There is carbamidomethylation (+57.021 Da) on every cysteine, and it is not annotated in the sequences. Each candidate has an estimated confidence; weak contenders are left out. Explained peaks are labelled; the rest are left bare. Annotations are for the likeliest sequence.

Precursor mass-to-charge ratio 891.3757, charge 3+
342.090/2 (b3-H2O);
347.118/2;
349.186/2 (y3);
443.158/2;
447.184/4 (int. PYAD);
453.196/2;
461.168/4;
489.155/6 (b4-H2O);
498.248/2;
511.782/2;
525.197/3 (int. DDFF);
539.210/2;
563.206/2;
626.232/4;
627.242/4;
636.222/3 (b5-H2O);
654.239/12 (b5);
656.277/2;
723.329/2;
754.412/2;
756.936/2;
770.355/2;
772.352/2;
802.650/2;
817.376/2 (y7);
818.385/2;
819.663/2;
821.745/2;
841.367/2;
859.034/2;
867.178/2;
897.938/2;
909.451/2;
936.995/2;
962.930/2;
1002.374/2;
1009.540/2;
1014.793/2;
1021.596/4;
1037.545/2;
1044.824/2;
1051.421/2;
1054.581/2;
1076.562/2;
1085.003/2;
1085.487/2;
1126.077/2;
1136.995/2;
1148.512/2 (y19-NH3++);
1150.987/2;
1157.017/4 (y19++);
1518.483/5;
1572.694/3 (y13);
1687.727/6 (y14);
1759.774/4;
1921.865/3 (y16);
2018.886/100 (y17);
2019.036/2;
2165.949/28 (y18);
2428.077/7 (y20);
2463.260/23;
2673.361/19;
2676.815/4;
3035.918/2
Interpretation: EDDFFPYADGPHMFWTGYFSSR
ID confidence: 90%
Alternative assignments: none
Chemical formula: C126H158N28O36S
Theoretical neutral mass: 2671.1114 Da
Intensity explained: 56%
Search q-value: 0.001
Source protein: Lysosomal alpha-mannosidase (Man2b1, O09159)
Species: Mus musculus
Residues whose order the peaks leave open: E1-D2, Y7-A8, G10-W15, T16-F19, S20-R22

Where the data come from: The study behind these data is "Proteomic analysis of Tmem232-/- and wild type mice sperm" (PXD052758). Material from Mus musculus was analysed. Sample details: material: sperm from caudal epididymis; time: 8 weeks old; multiplexed genotypes: Tmem232 knockout and wild type. The digesting enzyme was trypsin. Recorded on timsTOF Pro. Note that fragments of known charge are reported as if singly charged.